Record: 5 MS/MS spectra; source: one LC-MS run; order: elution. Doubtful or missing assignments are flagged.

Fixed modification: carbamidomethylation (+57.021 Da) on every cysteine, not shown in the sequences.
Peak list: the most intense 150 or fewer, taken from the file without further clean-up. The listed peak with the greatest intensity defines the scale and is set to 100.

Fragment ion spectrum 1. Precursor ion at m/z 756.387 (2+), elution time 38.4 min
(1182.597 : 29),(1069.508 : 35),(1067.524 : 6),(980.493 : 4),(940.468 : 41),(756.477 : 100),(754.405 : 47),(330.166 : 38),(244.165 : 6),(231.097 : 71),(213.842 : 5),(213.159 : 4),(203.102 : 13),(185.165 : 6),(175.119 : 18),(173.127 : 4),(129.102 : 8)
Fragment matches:
ion	m/z
y1	175.119
y6	754.405
y8	940.468
y9	1069.508
y10	1182.597
b2	231.097
b3	330.166
a2	203.102
int(VI-CO)	185.165
int(VI)	213.159
Ranking: {"TEVIEGEPMTLHR": "strong, 90%"}
Modifications: none
Share of listed intensity explained: 69%
Backbone bonds with an ion: 6 of 12

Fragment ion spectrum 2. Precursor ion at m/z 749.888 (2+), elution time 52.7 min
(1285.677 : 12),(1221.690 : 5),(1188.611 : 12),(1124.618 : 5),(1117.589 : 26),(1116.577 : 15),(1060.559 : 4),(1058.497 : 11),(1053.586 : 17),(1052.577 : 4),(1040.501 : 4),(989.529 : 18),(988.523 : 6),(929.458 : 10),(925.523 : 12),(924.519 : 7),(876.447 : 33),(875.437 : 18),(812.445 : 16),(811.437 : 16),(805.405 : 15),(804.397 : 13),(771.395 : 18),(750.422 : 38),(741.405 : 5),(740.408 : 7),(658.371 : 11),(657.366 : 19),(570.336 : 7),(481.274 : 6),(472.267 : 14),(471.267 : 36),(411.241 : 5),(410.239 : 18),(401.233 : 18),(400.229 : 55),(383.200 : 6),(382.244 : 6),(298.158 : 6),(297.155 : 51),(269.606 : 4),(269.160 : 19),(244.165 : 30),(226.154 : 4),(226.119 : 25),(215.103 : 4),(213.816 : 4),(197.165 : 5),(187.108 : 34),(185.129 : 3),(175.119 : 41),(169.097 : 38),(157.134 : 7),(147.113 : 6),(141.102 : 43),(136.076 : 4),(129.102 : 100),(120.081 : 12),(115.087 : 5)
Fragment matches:
ion	m/z
y1	175.119
y3	400.229
y4	471.267
y5	570.336
y6	657.366
y7	804.397
y8	875.437
y9	988.523
y11	1116.577
b2	215.103
y3-NH3	383.200
y7-CH4SO	740.408
y8-CH4SO	811.437
y9-CH4SO	924.519
y11-CH4SO	1052.577
a2	187.108
int(PAG)	226.119
int(APQ)	297.155
int(PAGAL)	410.239
int(PAGALA)	481.274
int(APQ) iso1	298.158
y3 iso1	401.233
int(PAGAL) iso1	411.241
y4 iso1	472.267
y6 iso1	658.371
y8-CH4SO iso1	812.445
Ranking: {"DVPAGALAM(+15.99)SVAPQR": "very strong, 99%"}
Modifications: oxidation on M9
Share of listed intensity explained: 46%
Backbone bonds with an ion: 10 of 14

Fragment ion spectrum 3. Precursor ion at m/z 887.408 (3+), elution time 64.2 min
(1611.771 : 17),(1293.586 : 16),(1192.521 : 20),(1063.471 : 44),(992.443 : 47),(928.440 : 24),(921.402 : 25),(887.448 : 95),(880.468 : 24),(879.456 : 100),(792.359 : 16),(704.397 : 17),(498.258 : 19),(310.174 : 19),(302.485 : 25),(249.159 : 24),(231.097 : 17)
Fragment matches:
ion	m/z
y2	310.174
y4	498.258
y6	792.359
y7	921.402
y8	992.443
y9	1063.471
y10	1192.521
y11	1293.586
b6	704.397
y8-CH4SO	928.440
a2	249.159
int(ET)	231.097
Ranking: {"LYDKLAGM(+15.99)TGTAETEAAEFM(+15.99)STYK": "moderate, 70%", "LYDKLSGMTGTAETEAAEFM(+15.99)STYK": "very weak, 20%"}

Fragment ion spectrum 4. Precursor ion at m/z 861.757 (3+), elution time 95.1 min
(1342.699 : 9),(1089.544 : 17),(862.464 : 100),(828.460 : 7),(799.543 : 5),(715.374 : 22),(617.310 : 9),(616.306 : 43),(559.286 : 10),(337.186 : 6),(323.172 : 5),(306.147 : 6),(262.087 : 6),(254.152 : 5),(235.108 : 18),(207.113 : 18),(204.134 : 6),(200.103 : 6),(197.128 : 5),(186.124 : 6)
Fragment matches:
ion	m/z
y2	204.134
y6	559.286
y7	616.306
y8	715.374
y9	828.460
y11	1089.544
y14	1342.699
b2	235.108
b3	306.147
y2-H2O	186.124
a2	207.113
int(AQ)	200.103
int(PGV)	254.152
int(TC)	262.087
y7 iso1	617.310
Ranking: {"SFAQPTSFVFEPGVTCIVGPNGSGK": "strong, 90%"}
Modifications: only the fixed ones
Share of listed intensity explained: 61%
Backbone bonds with an ion: 9 of 24

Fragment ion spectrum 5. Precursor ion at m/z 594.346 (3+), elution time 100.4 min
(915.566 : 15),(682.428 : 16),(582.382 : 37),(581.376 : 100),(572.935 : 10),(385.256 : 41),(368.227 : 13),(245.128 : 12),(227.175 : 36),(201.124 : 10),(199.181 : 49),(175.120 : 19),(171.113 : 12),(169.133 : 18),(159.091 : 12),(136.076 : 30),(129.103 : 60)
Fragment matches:
ion	m/z
y1	175.120
y3	385.256
y5	581.376
y6	682.428
b2	227.175
y3-NH3	368.227
a2	199.181
int(PF)	245.128
y5 iso1	582.382
Ranking: {"ILVETDAPFLTPVPLR": "strong, 90%"}
Modifications: none
Share of listed intensity explained: 66%
Backbone bonds with an ion: 5 of 15

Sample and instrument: Material from Microbacterium sp. was analysed. Sample conditions: strain: HG3. The protease here was trypsin. Instrument = Q Exactive HF.